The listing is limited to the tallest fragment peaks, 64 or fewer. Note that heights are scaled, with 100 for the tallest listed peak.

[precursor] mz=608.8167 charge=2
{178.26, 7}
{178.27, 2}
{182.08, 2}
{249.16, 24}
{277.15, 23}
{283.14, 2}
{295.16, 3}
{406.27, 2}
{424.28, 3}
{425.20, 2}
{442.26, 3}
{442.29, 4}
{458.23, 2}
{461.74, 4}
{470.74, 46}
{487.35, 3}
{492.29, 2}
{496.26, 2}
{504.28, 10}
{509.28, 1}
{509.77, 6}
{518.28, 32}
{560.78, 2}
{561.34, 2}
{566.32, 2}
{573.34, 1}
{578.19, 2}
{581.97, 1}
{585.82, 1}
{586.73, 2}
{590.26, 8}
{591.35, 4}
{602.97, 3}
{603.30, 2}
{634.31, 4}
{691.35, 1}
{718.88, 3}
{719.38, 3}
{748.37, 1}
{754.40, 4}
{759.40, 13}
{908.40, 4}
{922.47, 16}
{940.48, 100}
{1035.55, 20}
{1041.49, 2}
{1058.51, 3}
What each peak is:
mz,ion
182.08,y1
295.16,y2
458.23,y3
940.48,y7
470.74,y7(2+)
277.15,b2
759.40,b6
922.47,b7
461.74,b7(2+)
1035.55,b8
518.28,b8(2+)
509.77,b8-17(2+)
249.16,a2
Shortlist:
1. YLPKEQYLY (prob. 99%)
Theoretical neutral mass: 1215.6176 Da; Mass error: +1.0 ppm; Explained intensity: 74%; From protein: Mitochondrial inner membrane m-AAA protease component AFG3L2 (AFG3L2, Q9Y4W6); Order not fixed by the main ion series: Y1-L2, P3-Q6

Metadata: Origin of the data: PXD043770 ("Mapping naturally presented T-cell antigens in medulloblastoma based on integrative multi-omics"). The biological source of the sample is Homo sapiens. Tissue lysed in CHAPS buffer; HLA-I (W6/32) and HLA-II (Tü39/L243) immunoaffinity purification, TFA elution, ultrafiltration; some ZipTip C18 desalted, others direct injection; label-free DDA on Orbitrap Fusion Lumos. Sample conditions: material: brain tumor tissue; clinical group: medulloblastoma; extract: HLA class I immunoprecipitation (W6/32). Keep in mind that nobody digested this sample with a protease before measuring it. The spectra come from Orbitrap Fusion Lumos, and fragmentation was by CID.